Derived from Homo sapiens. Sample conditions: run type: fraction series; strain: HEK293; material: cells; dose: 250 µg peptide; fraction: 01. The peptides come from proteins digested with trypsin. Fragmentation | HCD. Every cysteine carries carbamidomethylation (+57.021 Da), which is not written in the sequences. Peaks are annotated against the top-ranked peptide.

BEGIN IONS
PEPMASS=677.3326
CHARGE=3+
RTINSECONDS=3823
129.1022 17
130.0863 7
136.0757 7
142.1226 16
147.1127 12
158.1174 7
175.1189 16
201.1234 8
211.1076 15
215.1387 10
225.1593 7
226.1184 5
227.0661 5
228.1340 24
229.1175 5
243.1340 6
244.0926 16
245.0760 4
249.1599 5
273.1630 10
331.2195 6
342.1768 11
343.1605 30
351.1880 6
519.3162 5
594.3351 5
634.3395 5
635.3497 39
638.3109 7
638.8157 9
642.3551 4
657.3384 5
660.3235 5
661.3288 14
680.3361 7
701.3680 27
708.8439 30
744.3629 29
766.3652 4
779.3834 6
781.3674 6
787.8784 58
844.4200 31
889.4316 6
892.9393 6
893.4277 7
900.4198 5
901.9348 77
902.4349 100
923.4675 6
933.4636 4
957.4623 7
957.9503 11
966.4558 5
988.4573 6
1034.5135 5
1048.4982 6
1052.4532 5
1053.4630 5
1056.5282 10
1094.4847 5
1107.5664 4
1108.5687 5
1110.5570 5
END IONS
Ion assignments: 175.1189 (y1 +R); 331.2195 (y2 +R); 701.3680 (y6); 351.1880 (y6²⁺); 680.3361 (y13²⁺); 708.8439 (y14²⁺ +G); 744.3629 (y15²⁺ +A); 787.8784 (y16²⁺ +S); 844.4200 (y17²⁺ +L); 901.9348 (y18²⁺ +D); 228.1340 (b2 +VQ); 343.1605 (b3 +D); 900.4198 (y8-NH3); 893.4277 (y18-NH3²⁺); 211.1076 (b2-NH3); 201.1234 (int. LS); 215.1387 (int. LT); 229.1175 (int. DL); 244.0926 (int. QD); 902.4349 (y18²⁺ M+1)
ID: VQDLSAGGQGSLTDSGPERR - 0.90
Elemental formula: C81H136N28O33
Explained intensity: 60%
Protein match: Alpha-taxilin (TXLNA, P40222)
Residues: 485-504